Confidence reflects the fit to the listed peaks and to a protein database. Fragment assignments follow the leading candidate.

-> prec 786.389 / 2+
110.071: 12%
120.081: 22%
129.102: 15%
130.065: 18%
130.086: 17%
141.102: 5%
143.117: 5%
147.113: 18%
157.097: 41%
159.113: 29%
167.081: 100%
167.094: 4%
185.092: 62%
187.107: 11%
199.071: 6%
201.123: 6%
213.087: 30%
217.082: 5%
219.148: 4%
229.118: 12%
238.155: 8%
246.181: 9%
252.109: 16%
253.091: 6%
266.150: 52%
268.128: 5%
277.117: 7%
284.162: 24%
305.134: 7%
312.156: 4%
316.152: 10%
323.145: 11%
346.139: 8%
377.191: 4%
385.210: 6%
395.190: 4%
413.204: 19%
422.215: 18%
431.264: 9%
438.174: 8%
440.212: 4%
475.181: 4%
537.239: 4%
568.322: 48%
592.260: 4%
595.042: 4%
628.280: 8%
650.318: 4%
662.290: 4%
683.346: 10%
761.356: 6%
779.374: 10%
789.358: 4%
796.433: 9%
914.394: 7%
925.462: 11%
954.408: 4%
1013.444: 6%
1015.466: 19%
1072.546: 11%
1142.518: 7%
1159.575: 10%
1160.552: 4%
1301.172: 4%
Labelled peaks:
- 147.113: y1+
- 246.181: y2+
- 431.264: y4+
- 568.322: y5+
- 683.346: y6+
- 796.433: y7+
- 925.462: y8+
- 1072.546: y9+
- 1159.575: y10+
- 185.092: b2+
- 284.162: b3+
- 413.204: b4+
- 628.280: b11++
- 129.102: y1-H2O+
- 130.086: y1-NH3+
- 167.081: b2-H2O+
- 266.150: b3-H2O+
- 395.190: b4-H2O+
- 157.097: a2+
- 385.210: a4+
- 159.113: internal SV-CO
- 187.107: internal SV
- 199.071: internal ES-H2O
- 201.123: internal VE-CO
- 217.082: internal ES
- 229.118: internal VE
- 252.109: internal HN
- 253.091: internal DH
- 277.117: internal FE
- 316.152: internal SVE
- 323.145: internal HNA
- 422.215: internal HNAV
- 438.174: internal DHNA
- 110.071: Imm-H
- 120.081: Imm-F
Possible peptides:
* PSVESFELDHNAVK: 0.99
Modifications: none | Chemical formula: C69H106N18O24 | Calculated mass: 1570.7627 Da | Share of listed intensity explained: 77% | Cleavages seen: 12 of 13 | Source protein: S-ribosylhomocysteine lyase (luxS, A0A0B6AFJ2) | Organism: Priestia megaterium | Residues whose order the peaks leave open: P1-S2

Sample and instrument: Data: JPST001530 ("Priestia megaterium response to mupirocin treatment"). Organism(s): Priestia megaterium NBRC 15308 = ATCC 14581. Recorded for this sample: strain: NBRC 15308 (ATCC 14581). Proteins were proteolysed with trypsin. Mass spectrometer: Q Exactive.